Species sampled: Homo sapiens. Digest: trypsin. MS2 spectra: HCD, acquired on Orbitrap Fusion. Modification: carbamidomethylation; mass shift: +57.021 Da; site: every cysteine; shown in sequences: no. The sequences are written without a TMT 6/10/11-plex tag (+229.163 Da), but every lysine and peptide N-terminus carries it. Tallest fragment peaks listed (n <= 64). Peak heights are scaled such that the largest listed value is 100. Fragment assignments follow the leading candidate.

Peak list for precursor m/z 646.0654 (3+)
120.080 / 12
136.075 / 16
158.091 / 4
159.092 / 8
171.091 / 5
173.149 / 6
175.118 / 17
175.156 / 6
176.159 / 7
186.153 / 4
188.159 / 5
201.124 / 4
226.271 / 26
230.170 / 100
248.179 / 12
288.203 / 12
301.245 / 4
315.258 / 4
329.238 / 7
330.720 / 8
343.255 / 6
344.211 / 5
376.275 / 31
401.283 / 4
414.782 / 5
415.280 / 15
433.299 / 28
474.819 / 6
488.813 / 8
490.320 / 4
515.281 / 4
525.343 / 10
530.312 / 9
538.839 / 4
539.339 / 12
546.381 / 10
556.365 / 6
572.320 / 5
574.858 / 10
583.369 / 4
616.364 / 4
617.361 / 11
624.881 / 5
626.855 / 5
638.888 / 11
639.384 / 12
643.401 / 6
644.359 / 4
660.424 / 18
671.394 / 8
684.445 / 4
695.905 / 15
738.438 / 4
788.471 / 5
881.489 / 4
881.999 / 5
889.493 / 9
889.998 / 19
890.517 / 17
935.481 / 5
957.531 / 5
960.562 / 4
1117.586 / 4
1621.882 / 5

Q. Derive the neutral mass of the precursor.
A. First m/z − 1.00728, then × 3: 1935.174 Da.

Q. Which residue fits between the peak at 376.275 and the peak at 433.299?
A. Measured gap 57.024 versus residue mass 57.021: a match to glycine (G).

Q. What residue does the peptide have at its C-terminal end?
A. It is lysine (K).

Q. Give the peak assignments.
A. 230.170 is tag ion; 376.275 is y1; 433.299 is y2; 660.424 is y4; 695.905 is b8^2; 415.280 is b3^2; 539.339 is b5^2; 639.384 is b7^2 M+1; 120.080 is imm(F); 638.888 is b7^2; 574.858 is b6^2; 546.381 is y3; 330.720 is y4^2; 488.813 is b4^2; 343.255 is b1; 643.401 is y4-NH3; 788.471 is y5; 960.562 is y7; 315.258 is a1

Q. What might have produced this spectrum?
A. IKEFTAQNLGK (almost certain, 99%)

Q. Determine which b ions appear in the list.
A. b1, b3, b4, b5, b6, b7 and b8.

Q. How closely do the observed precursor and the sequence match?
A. Using the theoretical m/z of 646.0660, one obtains an error of -0.9 ppm.